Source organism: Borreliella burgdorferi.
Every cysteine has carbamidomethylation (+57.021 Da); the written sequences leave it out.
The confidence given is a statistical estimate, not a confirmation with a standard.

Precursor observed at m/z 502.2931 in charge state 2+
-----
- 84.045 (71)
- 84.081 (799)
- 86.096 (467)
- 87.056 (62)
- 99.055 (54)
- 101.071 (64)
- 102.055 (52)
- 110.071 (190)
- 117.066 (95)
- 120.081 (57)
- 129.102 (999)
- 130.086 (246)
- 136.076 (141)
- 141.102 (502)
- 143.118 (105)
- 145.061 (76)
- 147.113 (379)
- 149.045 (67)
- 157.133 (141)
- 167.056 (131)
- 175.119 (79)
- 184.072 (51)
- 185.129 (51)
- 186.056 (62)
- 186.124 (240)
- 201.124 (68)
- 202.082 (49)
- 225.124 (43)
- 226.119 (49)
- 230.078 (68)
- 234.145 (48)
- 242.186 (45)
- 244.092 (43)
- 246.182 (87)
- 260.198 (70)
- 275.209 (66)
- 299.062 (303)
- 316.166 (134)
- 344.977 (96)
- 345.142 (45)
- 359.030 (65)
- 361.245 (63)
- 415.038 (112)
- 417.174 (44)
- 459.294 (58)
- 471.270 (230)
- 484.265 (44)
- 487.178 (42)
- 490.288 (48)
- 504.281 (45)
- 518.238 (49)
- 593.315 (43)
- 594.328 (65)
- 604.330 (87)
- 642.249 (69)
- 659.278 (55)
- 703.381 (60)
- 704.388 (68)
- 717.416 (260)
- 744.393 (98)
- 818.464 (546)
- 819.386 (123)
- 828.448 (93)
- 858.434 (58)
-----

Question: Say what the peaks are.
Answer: y1 +K at 147.113, y2 +I at 260.198, y3 +T at 361.245, y7 at 818.464, b2 +KG at 186.124, b7 at 744.393, y1-H2O at 129.102, y1-NH3 at 130.086, y2-H2O at 242.186, imm K-NH3 at 84.081, imm L/I at 86.096

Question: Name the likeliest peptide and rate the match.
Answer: KGVN(+0.98)N(+0.98)KTIK 98%

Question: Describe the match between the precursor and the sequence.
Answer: Theory gives m/z 502.2928; the error is then +0.7 ppm.

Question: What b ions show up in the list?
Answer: b2 and b7.